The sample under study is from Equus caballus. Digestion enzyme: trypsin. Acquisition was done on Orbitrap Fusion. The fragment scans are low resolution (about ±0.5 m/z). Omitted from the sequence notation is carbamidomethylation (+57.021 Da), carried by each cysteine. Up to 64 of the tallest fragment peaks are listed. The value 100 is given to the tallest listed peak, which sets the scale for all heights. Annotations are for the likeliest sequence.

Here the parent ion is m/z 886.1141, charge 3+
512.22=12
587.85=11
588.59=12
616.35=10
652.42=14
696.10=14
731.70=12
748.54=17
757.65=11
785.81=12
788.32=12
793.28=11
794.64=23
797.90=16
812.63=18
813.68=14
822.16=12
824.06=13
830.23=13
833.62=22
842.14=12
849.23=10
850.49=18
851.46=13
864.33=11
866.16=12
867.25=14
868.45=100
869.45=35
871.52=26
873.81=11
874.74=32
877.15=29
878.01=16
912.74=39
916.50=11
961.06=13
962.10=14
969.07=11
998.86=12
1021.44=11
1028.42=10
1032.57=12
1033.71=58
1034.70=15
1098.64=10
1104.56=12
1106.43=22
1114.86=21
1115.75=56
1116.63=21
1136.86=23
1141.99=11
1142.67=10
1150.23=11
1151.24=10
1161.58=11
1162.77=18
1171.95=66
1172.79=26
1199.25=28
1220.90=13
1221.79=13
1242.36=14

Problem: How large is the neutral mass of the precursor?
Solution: Computed: 2655.320 Da. Method: (m/z − 1.00728) × 3.

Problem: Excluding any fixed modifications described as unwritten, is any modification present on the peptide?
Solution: None to report.

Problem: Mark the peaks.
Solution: y11²⁺ 696.10, y12²⁺ +A 731.70, y14²⁺ +QY 877.15, y15²⁺ +A 912.74, y16²⁺ +L 969.07, y17²⁺ +E 1033.71, y19²⁺ +LY 1171.95, b9 1032.57

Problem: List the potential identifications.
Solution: {"TNVLYELAQYASEPFEQEQLRK": "confident"}